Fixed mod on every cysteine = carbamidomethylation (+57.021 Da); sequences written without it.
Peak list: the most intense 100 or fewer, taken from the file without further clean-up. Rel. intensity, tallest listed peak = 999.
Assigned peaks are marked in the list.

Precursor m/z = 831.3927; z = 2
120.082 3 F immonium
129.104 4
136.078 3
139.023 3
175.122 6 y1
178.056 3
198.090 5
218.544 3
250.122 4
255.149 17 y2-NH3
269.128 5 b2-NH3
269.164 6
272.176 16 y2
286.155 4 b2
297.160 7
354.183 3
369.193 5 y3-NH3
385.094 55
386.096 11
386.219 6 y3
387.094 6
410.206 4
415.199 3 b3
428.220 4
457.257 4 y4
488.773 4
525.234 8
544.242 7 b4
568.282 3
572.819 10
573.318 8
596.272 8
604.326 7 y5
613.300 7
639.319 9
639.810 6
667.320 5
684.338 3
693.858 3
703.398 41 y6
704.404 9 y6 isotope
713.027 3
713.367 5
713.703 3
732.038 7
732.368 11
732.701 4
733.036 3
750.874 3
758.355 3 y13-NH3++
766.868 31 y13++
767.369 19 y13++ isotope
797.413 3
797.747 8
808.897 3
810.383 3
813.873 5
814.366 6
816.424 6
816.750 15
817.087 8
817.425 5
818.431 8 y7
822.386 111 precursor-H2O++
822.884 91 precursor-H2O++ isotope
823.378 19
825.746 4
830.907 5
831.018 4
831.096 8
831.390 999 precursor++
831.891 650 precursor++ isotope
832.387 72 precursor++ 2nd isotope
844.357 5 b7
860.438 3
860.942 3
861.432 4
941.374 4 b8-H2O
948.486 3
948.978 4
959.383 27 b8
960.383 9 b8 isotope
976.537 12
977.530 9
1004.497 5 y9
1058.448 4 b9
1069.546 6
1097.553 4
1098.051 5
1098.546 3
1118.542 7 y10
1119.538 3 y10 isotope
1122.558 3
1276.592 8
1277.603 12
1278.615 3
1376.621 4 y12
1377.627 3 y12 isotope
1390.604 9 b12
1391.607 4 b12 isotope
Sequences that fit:
1) EREENGEDVFANPR	0.99
PTMs: none
Molecular formula: C68H104N22O27
Intensity explained: 84%
Cleavages seen: 12 of 13
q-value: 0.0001

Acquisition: The sample: material: bacterial cells; medium: meat simulation medium; time: exponential growth phase. Enzyme: trypsin. Tandem mass spectra were obtained on Q Exactive HF-X by means of HCD fragmentation.